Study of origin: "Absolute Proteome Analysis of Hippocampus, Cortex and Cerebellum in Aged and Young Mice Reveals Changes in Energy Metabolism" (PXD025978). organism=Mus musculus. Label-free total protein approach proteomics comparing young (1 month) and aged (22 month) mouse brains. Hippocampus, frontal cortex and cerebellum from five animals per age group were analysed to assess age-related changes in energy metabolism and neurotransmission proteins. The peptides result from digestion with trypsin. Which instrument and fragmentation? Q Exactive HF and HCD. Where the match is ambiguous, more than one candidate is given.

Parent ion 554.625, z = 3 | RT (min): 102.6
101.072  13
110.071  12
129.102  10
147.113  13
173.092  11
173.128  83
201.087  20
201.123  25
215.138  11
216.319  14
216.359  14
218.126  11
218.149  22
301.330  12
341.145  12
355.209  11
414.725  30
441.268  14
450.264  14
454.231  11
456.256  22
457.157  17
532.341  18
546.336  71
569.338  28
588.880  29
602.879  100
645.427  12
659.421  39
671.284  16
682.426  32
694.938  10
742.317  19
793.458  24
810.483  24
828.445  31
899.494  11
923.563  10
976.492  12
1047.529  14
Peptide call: SLAELTACSIELFHK (0.90)
Formula: C74H120N18O23S | Intensity explained: 19% | Backbone bonds with an ion: 4 of 14 | From protein: Protein FAM114A2 (Fam114a2, Q8VE88) | Protein positions: 377-391 | Taxon: Mus musculus
Assignments:
m/z 173.128: a2
m/z 201.123: b2
m/z 1047.529: y9
m/z 147.113: y1
m/z 110.071: H immonium
m/z 976.492: y8
m/z 129.102: y1-H2O